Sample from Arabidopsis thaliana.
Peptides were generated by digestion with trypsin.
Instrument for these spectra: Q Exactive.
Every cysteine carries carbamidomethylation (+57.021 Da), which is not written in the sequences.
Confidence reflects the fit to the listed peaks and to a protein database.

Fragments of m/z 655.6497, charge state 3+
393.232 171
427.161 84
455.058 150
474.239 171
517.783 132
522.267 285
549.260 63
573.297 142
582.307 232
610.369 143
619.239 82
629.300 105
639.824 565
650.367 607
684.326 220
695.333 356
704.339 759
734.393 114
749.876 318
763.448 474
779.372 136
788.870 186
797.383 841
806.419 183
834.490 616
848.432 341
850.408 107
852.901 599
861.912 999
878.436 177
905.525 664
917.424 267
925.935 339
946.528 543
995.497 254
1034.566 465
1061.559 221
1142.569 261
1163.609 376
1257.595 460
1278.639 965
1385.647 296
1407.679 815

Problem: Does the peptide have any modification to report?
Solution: No modifications to list.

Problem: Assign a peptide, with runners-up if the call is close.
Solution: LEEWEDEEAAIKEFAR - secure, 99%

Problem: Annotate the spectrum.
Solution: 393.232 [y3], 522.267 [y4], 650.367 [y5], 763.448 [y6], 834.490 [y7], 905.525 [y8], 1034.566 [y9], 517.783 [y9^2], 1163.609 [y10], 582.307 [y10^2], 1278.639 [y11], 639.824 [y11^2], 1407.679 [y12], 704.339 [y12^2], 797.383 [y13^2], 861.912 [y14^2], 573.297 [y10-H2O^2], 695.333 [y12-H2O^2], 788.870 [y13-NH3^2], 852.901 [y14-H2O^2], 917.424 [y15-H2O^2]

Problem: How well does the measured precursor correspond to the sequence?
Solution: The calculated m/z equals 655.6461; accordingly, the error equals +5.6 ppm.

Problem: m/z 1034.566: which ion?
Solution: m/z 1034.566, ion y9, the last 9 residues (EAAIKEFAR), charge 1+.